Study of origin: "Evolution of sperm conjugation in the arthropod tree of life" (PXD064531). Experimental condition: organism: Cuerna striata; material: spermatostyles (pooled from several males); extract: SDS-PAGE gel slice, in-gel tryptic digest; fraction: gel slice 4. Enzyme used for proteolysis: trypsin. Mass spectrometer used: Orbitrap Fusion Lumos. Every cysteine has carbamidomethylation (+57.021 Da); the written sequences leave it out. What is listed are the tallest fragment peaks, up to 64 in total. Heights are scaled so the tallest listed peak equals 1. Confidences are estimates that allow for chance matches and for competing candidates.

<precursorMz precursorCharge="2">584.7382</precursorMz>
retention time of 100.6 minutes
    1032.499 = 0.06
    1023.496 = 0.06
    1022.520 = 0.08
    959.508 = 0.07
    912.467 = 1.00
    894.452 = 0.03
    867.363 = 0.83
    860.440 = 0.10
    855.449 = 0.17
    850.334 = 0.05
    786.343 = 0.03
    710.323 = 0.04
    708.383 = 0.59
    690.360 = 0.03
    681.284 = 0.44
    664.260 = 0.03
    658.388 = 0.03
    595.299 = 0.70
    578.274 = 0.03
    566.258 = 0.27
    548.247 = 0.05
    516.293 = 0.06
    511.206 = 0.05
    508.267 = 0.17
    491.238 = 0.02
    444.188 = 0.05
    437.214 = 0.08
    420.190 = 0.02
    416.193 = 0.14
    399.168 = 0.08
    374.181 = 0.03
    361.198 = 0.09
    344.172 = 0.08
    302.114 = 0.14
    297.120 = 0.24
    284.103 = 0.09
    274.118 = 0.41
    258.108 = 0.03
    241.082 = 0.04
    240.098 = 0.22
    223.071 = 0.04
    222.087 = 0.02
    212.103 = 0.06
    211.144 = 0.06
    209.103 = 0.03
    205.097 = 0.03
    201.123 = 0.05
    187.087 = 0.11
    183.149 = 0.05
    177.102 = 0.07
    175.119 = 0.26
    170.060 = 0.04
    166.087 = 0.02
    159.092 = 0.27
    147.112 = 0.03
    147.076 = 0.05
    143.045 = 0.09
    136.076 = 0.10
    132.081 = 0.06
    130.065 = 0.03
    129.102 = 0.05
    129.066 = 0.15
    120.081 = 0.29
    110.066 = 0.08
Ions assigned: 120.081 imm F | 159.092 imm W | 175.119 y1 | 274.118 a2 | 284.103 b2-H2O | 302.114 b2 | 420.190 y3-NH3 | 437.214 y3 | 548.247 y4-H2O | 566.258 y4 | 664.260 y5-NH3 | 681.284 y5 | 850.334 y6-NH3 | 867.363 y6
Ranking:
1. DWWDEFDR: 0.99
Error: -0.2 ppm; Matched intensity: 37%; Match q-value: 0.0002; Protein: SHSP domain-containing protein (g.2113, A0A1B6EJA3); Precursor neutral mass: 1167.462 Da; Residues the ladder does not order: D1-W2, F6-D7
Likely interfering peptide: EQGFLSFWR, charge 2, m/z 585.29; its peaks: 258.108 b2 | 361.198 y2 | 508.267 y3 | 595.299 y4 | 708.383 y5 | 855.449 y6 | 912.467 y7